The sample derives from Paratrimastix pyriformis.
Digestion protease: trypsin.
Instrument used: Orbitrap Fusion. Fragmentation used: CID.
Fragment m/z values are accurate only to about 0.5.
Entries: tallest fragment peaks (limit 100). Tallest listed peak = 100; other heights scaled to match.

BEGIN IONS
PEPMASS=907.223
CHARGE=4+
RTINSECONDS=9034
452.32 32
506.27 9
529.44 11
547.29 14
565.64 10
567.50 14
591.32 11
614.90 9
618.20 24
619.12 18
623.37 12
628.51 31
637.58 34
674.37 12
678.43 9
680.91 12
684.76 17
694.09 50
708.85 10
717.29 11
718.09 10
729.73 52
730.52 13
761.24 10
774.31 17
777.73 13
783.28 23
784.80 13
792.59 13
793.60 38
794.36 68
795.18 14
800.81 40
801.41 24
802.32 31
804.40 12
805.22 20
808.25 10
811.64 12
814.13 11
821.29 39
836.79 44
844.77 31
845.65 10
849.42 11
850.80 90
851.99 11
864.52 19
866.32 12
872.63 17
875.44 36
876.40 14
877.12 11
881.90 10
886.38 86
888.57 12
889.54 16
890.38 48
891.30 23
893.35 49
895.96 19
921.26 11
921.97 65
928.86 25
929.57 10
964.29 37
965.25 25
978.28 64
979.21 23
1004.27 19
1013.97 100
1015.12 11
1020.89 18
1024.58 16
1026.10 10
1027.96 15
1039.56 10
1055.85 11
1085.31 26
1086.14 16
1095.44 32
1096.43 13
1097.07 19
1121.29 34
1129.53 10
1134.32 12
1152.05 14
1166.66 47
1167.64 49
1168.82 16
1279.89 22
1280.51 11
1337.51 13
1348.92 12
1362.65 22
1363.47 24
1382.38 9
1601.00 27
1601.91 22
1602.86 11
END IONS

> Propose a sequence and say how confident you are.
(+229.16)-RFAEAVPEGSLAELAALAPSHLAAC(+57.02)FVAGEADR (99%)

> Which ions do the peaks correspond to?
547.29 is y5, 618.20 is y6, 717.29 is y7, 864.52 is y8, 1024.58 is y9, 1095.44 is y10, 1166.66 is y11, 836.79 is y16(2+), 893.35 is y17(2+), 928.86 is y18(2+), 964.29 is y19(2+), 1020.89 is y20(2+), 1085.31 is y21(2+), 804.40 is b5, 452.32 is b6(2+), 1129.53 is b8, 637.58 is b10(2+), 694.09 is b11(2+), 729.73 is b12(2+), 794.36 is b13(2+), 850.80 is b14(2+), 978.28 is b17(2+), 1013.97 is b18(2+), 844.77 is b23(3+), 921.97 is b16(2+) or b25(3+), 1096.43 is y10+i

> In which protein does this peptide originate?
Phosphoenolpyruvate synthase (PAPYR_4885, A0ABQ8UKY7), residues 1468 to 1500; number of other genes with the same peptide: 1.